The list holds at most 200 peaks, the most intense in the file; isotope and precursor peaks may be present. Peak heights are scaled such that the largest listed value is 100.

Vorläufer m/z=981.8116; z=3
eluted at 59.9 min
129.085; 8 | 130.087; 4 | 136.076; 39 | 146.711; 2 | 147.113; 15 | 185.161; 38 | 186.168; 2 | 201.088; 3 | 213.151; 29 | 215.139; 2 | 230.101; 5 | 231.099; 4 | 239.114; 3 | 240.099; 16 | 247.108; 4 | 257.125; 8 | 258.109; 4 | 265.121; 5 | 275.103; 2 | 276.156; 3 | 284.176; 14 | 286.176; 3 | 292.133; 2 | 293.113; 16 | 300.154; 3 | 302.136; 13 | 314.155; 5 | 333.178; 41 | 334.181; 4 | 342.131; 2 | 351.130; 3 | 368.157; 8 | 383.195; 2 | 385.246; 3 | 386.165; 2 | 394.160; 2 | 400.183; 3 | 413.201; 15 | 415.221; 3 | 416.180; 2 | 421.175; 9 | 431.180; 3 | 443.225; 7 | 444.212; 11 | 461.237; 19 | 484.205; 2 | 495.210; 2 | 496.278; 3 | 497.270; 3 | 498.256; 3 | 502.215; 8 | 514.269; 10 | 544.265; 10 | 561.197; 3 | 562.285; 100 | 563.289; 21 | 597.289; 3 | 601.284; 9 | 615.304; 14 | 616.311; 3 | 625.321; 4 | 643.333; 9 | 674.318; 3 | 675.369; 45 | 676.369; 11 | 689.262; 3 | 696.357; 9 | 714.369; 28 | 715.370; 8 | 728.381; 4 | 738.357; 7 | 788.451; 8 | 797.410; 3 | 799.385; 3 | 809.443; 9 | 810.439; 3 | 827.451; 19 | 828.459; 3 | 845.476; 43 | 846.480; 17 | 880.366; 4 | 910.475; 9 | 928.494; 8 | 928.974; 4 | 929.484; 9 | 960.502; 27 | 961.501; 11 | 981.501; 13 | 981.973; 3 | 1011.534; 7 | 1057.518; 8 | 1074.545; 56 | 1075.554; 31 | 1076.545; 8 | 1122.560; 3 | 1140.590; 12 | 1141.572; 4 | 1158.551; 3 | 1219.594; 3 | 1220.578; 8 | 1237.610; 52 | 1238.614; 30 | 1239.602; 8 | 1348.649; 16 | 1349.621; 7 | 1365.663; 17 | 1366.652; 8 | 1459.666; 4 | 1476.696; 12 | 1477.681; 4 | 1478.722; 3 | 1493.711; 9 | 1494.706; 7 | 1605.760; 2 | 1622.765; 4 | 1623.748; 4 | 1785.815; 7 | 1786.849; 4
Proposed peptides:
1. IVAETEALTTEYEQQYNDGLITQGEK 99%
Modified residues: none | Molecular formula: C127H199N31O49 | Calculated monoisotopic mass: 2942.4033 Da | Precursor mass error: +3.3 ppm | Intensity explained: 74% | Bond coverage: 19 of 25 | Source protein: DNA-directed RNA polymerase subunit beta' (rpoC, Q57CP9) | Taxon: Brucella abortus | Stretches of unproven order: I1-E6, T10-E11
Matched peaks: {"147.113": "y(1)", "276.156": "y(2)", "333.178": "y(3)", "461.237": "y(4)", "562.285": "y(5)", "675.369": "y(6)", "788.451": "y(7)", "845.476": "y(8)", "960.502": "y(9)", "1074.545": "y(10)", "1237.610": "y(11)", "1365.663": "y(12)", "1493.711": "y(13)", "1622.765": "y(14)", "1785.815": "y(15)", "643.333": "b(6)", "714.369": "b(7)", "827.451": "b(8)", "928.494": "b(9)", "443.225": "y(4)-H2O", "444.212": "y(4)-NH3", "1057.518": "y(10)-NH3", "1219.594": "y(11)-H2O", "1220.578": "y(11)-NH3", "1348.649": "y(12)-NH3", "1476.696": "y(13)-NH3", "738.357": "y(13)-H2O++", "1605.760": "y(14)-NH3", "496.278": "b(5)-H2O", "625.321": "b(6)-H2O", "696.357": "b(7)-H2O", "809.443": "b(8)-H2O", "1011.534": "b(10)-H2O", "1140.590": "b(11)-H2O", "201.088": "int(AE)", "215.139": "int(LT)", "231.099": "int(ET)", "240.099": "int(EQ-H2O)", "257.125": "int(QQ)", "258.109": "int(EQ)", "265.121": "int(EY-CO)", "275.103": "int(EY-H2O)", "286.176": "int(ALT)", "293.113": "int(EY)", "300.154": "int(VAE)", "302.136": "int(AET)", "368.157": "int(EQQ-H2O)", "385.246": "int(GLIT)", "386.165": "int(EQQ)", "394.160": "int(TEY)", "400.183": "int(NDGL)", "415.221": "int(TEAL)", "416.180": "int(TQGE)", "421.175": "int(YEQ)", "431.180": "int(AETE)", "495.210": "int(TTEY)", "136.076": "imm. Y", "334.181": "y(3) 13C", "563.289": "y(5) 13C", "676.369": "y(6) 13C", "715.370": "b(7) 13C", "828.459": "b(8) 13C", "846.480": "y(8) 13C", "961.501": "y(9) 13C", "1075.554": "y(10) 13C", "1238.614": "y(11) 13C", "1494.706": "y(13) 13C"}

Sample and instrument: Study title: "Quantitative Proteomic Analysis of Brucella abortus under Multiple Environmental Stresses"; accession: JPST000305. The sample was taken from Brucella abortus. Recorded for this sample: strain: 104-M; material: cells. The proteins underwent trypsin digestion. Instrument of acquisition: Q Exactive.